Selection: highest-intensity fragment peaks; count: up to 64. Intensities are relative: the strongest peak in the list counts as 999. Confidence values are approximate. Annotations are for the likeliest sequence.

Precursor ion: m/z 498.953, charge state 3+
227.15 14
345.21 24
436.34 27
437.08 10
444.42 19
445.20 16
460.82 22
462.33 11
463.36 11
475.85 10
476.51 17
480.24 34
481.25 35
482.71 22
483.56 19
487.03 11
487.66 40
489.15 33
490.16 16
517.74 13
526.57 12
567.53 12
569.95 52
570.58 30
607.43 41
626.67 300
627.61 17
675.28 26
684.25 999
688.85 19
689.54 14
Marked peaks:
m/z 684.25: y11++
m/z 626.67: y10++
m/z 569.95: y9++
m/z 607.43: y5+
m/z 345.21: y3+
What it could be:
* KDLFRVEYVIGR, confident, 99%
Chemical formula: C69H111N19O18 | Explained intensity: 73% | Bond coverage: 5 of 11 | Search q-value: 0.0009 | Species: Mus musculus | Neutral mass: 1493.837 Da

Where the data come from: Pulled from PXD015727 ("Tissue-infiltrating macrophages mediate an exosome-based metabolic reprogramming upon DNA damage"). The sample originates from Mus musculus. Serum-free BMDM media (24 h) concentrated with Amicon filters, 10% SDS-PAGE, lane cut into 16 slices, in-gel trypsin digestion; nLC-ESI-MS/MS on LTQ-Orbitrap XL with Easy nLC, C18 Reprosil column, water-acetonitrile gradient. The sample: run type: fraction series; material: bone marrow-derived macrophage conditioned medium; medium: serum-free medium; time: 24 hours culture; extract: SDS-PAGE gel slices, in-gel trypsin digest. The protease here was trypsin. Fragment masses are of low resolution, good to about 0.5 m/z.